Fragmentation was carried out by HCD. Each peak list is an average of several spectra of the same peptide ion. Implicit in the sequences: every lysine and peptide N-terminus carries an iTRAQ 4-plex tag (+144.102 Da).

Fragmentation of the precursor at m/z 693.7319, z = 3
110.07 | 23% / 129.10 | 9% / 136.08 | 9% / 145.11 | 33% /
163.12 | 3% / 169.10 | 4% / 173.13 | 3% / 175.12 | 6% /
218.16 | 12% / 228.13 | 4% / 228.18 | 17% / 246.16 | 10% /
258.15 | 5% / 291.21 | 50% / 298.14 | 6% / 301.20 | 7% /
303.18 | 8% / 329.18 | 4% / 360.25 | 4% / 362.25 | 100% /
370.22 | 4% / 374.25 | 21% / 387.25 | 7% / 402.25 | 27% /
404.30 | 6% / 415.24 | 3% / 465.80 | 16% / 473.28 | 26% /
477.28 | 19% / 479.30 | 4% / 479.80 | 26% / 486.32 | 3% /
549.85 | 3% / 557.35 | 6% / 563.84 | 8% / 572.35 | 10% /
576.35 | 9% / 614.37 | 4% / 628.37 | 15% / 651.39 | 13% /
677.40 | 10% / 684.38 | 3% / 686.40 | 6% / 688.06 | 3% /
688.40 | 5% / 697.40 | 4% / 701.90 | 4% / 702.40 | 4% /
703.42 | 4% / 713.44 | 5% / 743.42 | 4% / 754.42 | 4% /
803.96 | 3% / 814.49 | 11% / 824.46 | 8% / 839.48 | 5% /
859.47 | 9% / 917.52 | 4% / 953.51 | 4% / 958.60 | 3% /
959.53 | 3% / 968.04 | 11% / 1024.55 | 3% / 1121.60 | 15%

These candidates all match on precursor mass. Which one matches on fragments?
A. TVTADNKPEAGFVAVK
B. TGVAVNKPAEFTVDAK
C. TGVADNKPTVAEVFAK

B

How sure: 99%
Peaks accounted for: 145.11 -> intact tag; 169.10 -> internal PA; 218.16 -> a1; 228.13 -> internal GVA; 246.16 -> b1; 291.21 -> y1; 298.14 -> internal PAE; 303.18 -> b2; 362.25 -> y2; 374.25 -> a3; 387.25 -> internal NK; 402.25 -> b3; 473.28 -> b4; 477.28 -> y3; 479.80 -> b7^2; 486.32 -> internal VNK; 557.35 -> internal AVNK; 563.84 -> b9^2; 572.35 -> b5; 576.35 -> y4; 628.37 -> b10^2; 677.40 -> y5; 686.40 -> b6; 688.06 -> precursor-NH3^3; 688.40 -> y10-H2O^2; 697.40 -> y10^2; 701.90 -> b11^2; 702.40 -> b11^2 isotope; 743.42 -> b12-H2O^2; 754.42 -> y11^2; 803.96 -> y12^2; 824.46 -> y6; 839.48 -> y13^2; 859.47 -> b14^2; 917.52 -> y15^2; 953.51 -> y7; 958.60 -> b7; 1024.55 -> y8; 1121.60 -> y9